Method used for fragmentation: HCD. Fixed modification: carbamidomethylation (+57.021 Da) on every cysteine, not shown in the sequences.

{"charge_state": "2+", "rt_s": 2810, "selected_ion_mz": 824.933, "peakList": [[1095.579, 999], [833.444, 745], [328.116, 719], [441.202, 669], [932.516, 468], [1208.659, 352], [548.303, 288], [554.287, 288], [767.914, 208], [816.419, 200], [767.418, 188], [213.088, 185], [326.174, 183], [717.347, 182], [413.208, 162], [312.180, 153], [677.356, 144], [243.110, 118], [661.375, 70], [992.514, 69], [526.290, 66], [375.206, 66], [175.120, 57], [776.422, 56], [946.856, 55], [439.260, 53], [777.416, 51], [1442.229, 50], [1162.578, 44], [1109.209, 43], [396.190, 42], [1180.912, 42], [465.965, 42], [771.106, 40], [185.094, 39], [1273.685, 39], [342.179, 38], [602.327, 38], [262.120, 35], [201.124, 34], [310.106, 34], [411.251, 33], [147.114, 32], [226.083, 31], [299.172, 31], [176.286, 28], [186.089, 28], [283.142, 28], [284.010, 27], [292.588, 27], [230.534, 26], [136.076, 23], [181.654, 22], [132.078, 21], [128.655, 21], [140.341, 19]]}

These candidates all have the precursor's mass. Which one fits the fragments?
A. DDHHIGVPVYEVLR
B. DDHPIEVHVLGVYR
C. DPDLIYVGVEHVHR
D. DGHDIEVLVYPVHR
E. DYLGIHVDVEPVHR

DPDLIYVGVEHVHR, listed as C.

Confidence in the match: 99%
Peak labels: [(136.08, "immonium Y"), (175.12, "y1"), (185.09, "a2"), (213.09, "b2"), (310.11, "b3-H2O"), (312.18, "y2"), (326.17, "PDL internal"), (328.12, "b3"), (411.25, "y3"), (413.21, "a4"), (439.26, "PDLI internal"), (441.20, "b4"), (526.29, "a5"), (548.30, "y4"), (554.29, "b5"), (602.33, "PDLIY internal"), (661.38, "y11++"), (677.36, "y5"), (717.35, "b6"), (767.42, "y13++"), (767.91, "y13++ M+1"), (776.42, "y6"), (816.42, "b7"), (833.44, "y7"), (932.52, "y8"), (1095.58, "y9"), (1208.66, "y10")]